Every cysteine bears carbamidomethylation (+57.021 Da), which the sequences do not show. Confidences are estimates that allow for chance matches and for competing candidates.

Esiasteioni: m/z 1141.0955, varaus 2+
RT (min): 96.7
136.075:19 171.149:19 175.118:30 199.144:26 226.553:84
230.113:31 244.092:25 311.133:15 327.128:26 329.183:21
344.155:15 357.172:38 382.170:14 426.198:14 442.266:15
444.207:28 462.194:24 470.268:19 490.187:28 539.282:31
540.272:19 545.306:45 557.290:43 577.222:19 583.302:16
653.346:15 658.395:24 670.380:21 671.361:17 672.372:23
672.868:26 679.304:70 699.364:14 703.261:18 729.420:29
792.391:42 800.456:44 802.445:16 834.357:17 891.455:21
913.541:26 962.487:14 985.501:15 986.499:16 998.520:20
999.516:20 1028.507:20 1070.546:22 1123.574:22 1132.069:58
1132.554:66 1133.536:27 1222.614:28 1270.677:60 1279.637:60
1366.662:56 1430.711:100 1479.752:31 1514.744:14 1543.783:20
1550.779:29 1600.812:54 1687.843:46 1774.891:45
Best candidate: VVVGTFQALSGPYAVIGQEMSK [high, 90%]
Modified residues: none; Molecular formula: C103H165N25O31S; Theoretical neutral mass: 2280.1824 Da; Error: -2.6 ppm; Explained intensity: 23%; Protein's organism: Fervidobacterium pennivorans
Labelled peaks:
y6+ 679.304
y12+ 1279.637
y13+ 1366.662
y7+ 792.391
y14+ 1479.752
y15+ 1550.779
y11+ 1222.614
b2+ 199.144
y8+ 891.455
int. ALSG 329.183
imm(Y) 136.075
a2+ 171.149
b8+ 802.445
y9+ 962.487
Likely also present: QTNYSSGLCMPEIAALGALER [z=2] - y1+ 175.118, b2+ 230.113, b3+ 344.155, y5+ 545.306, y7+ 729.420, y8+ 800.456, y9+ 913.541, y12+ 1270.677, y13+ 1430.711, y14+ 1543.783, y15+ 1600.812, y16+ 1687.843

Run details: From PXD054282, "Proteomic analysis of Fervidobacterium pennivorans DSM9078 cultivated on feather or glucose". The sample was taken from Fervidobacterium pennivorans DSM 9078. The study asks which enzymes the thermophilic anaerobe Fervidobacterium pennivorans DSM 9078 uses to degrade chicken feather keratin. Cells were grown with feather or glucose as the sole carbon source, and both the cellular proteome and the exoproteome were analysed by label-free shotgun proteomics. The sample: strain: DSM 9078; genome: CP003260. The proteins had been digested by trypsin. Instrument = Orbitrap Exploris 480.